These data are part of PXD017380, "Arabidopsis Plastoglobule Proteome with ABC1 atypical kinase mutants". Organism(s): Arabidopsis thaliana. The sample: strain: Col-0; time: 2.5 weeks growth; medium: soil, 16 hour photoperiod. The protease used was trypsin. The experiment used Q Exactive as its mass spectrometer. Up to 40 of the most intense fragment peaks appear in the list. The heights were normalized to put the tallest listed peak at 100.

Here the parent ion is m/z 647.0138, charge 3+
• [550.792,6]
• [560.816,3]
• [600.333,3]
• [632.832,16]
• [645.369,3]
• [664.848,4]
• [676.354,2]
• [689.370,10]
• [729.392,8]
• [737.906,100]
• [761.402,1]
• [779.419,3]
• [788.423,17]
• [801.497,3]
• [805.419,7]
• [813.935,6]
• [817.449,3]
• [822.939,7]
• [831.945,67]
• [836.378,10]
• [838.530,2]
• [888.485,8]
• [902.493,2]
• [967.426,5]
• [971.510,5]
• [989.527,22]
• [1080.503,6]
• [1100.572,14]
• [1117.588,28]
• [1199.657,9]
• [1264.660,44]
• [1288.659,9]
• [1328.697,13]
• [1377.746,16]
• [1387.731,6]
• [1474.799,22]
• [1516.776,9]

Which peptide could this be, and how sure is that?
YLSTPLFQSIREEVEK
Conf.: 0.99
Could also be: n/a

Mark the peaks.
y9-NH3 2+ 550.792 | y10 2+ 632.832 | y11 2+ 689.370 | y12-NH3 2+ 729.392 | y12 2+ 737.906 | y13-H2O 2+ 779.419 | y13 2+ 788.423 | y14-H2O 2+ 822.939 | y14 2+ 831.945 | y15 2+ 888.485 | y7 902.493 | y8-H2O 971.510 | y8 989.527 | y9-NH3 1100.572 | y9 1117.588 | y10 1264.660 | y11 1377.746 | y12 1474.799

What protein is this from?
Cysteine synthase, mitochondrial (OASC, Q43725), residues 410 to 425; it is shared, with other genes numbering 3.

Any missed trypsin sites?
1, located after R11.

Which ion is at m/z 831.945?
What appears at m/z 831.945 is y14 2+, namely the last 14 residues (STPLFQSIREEVEK), charge 2+.

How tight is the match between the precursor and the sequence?
From the calculated m/z, 647.0106, an error of +5.0 ppm follows.